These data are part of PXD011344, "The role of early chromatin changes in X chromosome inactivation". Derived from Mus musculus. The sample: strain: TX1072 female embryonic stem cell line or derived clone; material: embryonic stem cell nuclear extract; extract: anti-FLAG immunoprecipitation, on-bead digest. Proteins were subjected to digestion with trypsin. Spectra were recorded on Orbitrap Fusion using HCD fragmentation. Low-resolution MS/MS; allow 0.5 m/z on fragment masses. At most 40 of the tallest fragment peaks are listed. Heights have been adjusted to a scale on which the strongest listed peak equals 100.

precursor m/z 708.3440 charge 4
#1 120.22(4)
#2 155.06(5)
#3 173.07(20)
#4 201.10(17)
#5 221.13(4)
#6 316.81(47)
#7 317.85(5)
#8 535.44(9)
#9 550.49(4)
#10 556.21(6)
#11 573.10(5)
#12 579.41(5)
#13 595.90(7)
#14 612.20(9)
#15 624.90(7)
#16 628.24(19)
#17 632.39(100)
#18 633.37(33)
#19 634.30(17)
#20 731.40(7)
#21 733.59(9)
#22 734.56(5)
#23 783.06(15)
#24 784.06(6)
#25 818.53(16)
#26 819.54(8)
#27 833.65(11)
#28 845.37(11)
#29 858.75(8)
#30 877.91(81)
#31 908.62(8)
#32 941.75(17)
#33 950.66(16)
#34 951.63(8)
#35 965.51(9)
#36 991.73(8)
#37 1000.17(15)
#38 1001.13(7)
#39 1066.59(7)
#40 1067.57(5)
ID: AEPPSLSGESHDSKQDVTFSVPSSSVR
Match probability: 90%
Other candidates: none found
Elemental formula: C119H188N34O46
Calculated monoisotopic mass: 2829.3417 Da
Backbone bonds with an ion: 9 of 26
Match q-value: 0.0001
Protein: Paternally-expressed gene 3 protein (Peg3, Q3URU2)
Organism: Mus musculus
Measured neutral mass: 2829.347 Da
Order not shown by the fragments: A1-E2, P4-D16, S23-R27
Assigned peaks:
120.22,immonium F
173.07,a2
201.10,b2
316.81,y6++
535.44,y5
632.39,y6
633.37,y6 isotope
731.40,y7
818.53,y8
819.54,y8 isotope
833.65,b16++
845.37,y24+++
877.91,y25+++
965.51,y9
1066.59,y10
1067.57,y10 isotope